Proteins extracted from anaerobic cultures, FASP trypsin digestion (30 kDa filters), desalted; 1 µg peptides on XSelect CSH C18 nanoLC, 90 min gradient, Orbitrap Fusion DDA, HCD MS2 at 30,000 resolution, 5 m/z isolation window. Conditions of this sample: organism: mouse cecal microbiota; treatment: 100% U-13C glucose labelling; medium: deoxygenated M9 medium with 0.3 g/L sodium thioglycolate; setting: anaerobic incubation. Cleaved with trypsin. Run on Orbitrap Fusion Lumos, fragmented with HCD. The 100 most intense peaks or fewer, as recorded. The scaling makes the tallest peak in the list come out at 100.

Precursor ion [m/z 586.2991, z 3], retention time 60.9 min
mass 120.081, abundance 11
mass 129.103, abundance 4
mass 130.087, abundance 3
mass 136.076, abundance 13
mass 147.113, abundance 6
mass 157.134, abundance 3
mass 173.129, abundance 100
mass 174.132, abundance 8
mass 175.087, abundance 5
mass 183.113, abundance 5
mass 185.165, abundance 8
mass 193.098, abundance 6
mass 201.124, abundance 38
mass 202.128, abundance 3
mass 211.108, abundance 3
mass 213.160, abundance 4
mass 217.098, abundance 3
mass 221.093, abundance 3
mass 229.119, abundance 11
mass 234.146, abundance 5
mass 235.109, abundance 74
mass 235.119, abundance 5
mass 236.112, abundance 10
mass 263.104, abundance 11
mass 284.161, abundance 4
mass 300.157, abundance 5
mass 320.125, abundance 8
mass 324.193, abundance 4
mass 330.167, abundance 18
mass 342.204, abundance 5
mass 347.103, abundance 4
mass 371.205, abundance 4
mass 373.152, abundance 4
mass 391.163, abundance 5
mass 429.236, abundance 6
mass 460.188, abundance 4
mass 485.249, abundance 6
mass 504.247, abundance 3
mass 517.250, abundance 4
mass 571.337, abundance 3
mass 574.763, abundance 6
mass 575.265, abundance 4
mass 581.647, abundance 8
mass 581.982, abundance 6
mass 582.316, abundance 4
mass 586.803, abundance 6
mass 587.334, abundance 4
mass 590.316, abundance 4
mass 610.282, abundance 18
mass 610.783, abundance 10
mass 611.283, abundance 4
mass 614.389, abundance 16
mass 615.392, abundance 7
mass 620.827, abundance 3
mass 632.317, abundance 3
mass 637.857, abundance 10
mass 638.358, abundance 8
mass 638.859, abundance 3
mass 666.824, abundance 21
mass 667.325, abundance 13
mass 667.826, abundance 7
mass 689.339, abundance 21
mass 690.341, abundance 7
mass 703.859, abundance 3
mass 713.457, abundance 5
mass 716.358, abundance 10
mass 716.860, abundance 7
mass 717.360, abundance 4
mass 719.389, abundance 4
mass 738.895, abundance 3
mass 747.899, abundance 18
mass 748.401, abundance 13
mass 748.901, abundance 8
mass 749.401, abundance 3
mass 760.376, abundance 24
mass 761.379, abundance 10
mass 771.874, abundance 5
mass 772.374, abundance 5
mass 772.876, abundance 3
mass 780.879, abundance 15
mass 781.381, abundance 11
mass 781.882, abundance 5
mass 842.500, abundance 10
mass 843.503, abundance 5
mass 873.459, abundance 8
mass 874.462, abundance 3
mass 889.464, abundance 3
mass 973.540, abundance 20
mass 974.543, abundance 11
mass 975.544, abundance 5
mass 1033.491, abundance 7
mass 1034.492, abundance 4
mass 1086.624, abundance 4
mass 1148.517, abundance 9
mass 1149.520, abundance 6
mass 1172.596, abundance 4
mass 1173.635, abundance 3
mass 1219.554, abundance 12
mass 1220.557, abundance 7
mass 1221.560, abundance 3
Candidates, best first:
1. DFGYTSIMEVPKIEK [0.99]
Mass error: +0.1 ppm; Explained intensity: 33%; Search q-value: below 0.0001
Interpreted peaks: immonium F at 120.08; y1-H2O at 129.10; y1-NH3 at 130.09; immonium Y at 136.08; y1 at 147.11; a2 at 235.11; a2 isotope at 236.11; b2 at 263.10; b3 at 320.13; y5 at 614.39; y5 isotope at 615.39; y11++ at 637.86; y11++ isotope at 638.36; y11++ 2nd isotope at 638.86; y6 at 713.46; y12++ at 719.39; y13-H2O++ at 738.90; y13++ at 747.90; y13++ isotope at 748.40; y13++ 2nd isotope at 748.90; y13++ 3rd isotope at 749.40; y7 at 842.50; y7 isotope at 843.50; y8 at 973.54; y8 isotope at 974.54; y8 2nd isotope at 975.54; y9 at 1086.62